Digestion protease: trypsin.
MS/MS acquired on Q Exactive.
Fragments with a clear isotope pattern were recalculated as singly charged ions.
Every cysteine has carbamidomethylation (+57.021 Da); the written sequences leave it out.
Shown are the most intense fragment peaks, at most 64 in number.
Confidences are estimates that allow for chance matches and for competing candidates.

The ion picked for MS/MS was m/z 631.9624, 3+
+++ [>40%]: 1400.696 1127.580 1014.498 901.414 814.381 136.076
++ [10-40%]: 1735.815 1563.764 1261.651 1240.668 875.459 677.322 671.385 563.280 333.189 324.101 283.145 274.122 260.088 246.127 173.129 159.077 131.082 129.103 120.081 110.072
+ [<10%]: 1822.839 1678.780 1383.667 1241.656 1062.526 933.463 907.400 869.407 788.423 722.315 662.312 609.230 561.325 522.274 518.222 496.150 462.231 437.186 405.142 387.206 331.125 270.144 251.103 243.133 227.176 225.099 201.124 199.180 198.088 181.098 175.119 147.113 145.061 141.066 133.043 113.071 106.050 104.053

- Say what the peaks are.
  901.414 y8+, 1127.580 y10+, 1014.498 y9+, 136.076 immonium Y, 814.381 y7+, 1400.696 y12+, 1240.668 y11+, 131.082 a2+, 159.077 b2+, 677.322 y6+, 1563.764 y13+, 1735.815 y15+, 260.088 int SGD, 246.127 int CI-CO, 274.122 int CI, 324.101 int YC, 110.072 immonium H, 173.129 int IS-CO, 563.280 y5+, 333.189 y3+, 199.180 int II-CO, 437.186 int YCI, 331.125 b4+, 1822.839 y16+, 201.124 int IS, 133.043 immonium C(cam), 387.206 int CII, 145.061 int SG, 198.088 b3-H2O+, 1678.780 y14+, 141.066 b2-H2O+, 227.176 int II, 175.119 y1+, 496.150 int GDYC, 462.231 y4+, 225.099 int SH, 1383.667 y12-NH3+

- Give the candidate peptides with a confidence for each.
  ASGDYCIIISHNTETGR
P(correct): 0.99

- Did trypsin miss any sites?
  None were missed.

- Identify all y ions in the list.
  y1, y3, y4, y5, y6, y7, y8, y9, y10, y11, y12, y13, y14, y15 and y16.

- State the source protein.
  60S ribosomal protein L2, putative (Tb05.28F8.80, Q57W56), residues 129 to 145.

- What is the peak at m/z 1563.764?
  What appears at m/z 1563.764 is y13+, namely the last 13 residues (YCIIISHNTETGR), charge 1+.